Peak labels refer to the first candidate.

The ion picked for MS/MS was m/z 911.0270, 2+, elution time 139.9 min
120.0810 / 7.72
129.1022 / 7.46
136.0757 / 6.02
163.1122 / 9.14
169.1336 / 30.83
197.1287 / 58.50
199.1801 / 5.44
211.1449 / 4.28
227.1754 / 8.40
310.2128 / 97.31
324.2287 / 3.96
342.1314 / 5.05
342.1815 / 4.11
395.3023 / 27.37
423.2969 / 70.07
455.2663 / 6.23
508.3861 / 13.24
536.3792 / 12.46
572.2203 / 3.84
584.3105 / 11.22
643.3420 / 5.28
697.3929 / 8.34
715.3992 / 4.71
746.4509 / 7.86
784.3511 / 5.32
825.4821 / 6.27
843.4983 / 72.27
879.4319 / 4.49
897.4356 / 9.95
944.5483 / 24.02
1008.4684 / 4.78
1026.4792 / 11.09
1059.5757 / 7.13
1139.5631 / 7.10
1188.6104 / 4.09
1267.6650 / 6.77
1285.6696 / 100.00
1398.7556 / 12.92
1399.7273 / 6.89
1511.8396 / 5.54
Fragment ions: 1285.67 y_11 | 310.21 b_3 | 843.50 y_7 | 423.30 b_4 | 197.13 b_2 | 169.13 a_2 | 395.30 a_4 | 944.55 y_8 | 508.39 a_5 | 1398.76 y_12 | 536.38 b_5 | 584.31 int. PPFLE | 227.18 int. IL | 697.39 int. PPFLEL | 746.45 y_6 | 120.08 imm(F) | 129.10 y_1-H2O | 1059.58 y_9 | 1267.67 y_11-H2O | 825.48 y_7-H2O | 455.27 int. PPFL | 1511.84 y_13 | 199.18 int. IL-CO | 643.34 y_11(2+) | 342.13 int. PED | 211.14 int. LP | 342.18 int. PPF | 1188.61 y_10 | 324.23 int. LLP
Top hit: PVILLPEDTPPFLELK, 0.99
Calculated monoisotopic mass: 1820.0335 Da | Neutral mass: 1820.039 Da | Stretches of unproven order: P1-V2, P11-K16

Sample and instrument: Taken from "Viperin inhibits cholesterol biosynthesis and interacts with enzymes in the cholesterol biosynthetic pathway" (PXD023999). Species of origin: Homo sapiens. Experimental condition: strain: HEK293T; material: cells; genotype: 3x-FLAG-viperin overexpression; treatment: anti-FLAG pull-down; extract: anti-FLAG immunoprecipitation. The enzyme used for digestion was trypsin. MS2 spectra: HCD, acquired on Orbitrap Fusion.